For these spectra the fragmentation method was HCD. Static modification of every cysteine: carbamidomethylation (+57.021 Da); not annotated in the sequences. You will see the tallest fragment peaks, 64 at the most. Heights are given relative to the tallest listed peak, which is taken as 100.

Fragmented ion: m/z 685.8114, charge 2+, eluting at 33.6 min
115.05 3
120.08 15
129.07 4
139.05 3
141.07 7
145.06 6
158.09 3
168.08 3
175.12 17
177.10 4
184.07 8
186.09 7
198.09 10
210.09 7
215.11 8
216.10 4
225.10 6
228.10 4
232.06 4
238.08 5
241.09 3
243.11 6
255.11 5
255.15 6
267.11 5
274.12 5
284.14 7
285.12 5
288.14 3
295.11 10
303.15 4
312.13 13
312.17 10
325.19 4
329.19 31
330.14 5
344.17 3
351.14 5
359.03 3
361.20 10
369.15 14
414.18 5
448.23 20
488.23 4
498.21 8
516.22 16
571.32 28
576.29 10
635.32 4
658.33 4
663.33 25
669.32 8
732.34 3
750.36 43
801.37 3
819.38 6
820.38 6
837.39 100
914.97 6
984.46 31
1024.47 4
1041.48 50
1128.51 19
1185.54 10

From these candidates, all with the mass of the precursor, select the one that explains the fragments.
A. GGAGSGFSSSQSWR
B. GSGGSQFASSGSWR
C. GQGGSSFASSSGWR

Selected: A, GGAGSGFSSSQSWR. Matched fragment ions of the b and y series: 15 for A, 5 for B and 8 for C.

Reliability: near certain
Annotated peaks: 837.39 y7, 1041.48 y9, 750.36 y6, 984.46 y8, 663.33 y5, 448.23 y3, 1128.51 y10, 175.12 y1, 516.22 b7-H2O, 120.08 immonium F, 369.15 b6-H2O, 312.13 b5-H2O, 1185.54 y11, 576.29 y4, 361.20 y2, 198.09 internal SQ-H2O, 215.11 a4, 186.09 b3, 820.38 y7-H2O isotope, 243.11 b4, 819.38 y7-H2O, 225.10 b4-H2O, 145.06 internal GS, 274.12 internal SW, 330.14 b5, 216.10 internal SQ, 129.07 internal GA, 732.34 y6-H2O, 158.09 a3, 344.17 y2-NH3, 168.08 b3-H2O, 115.05 b2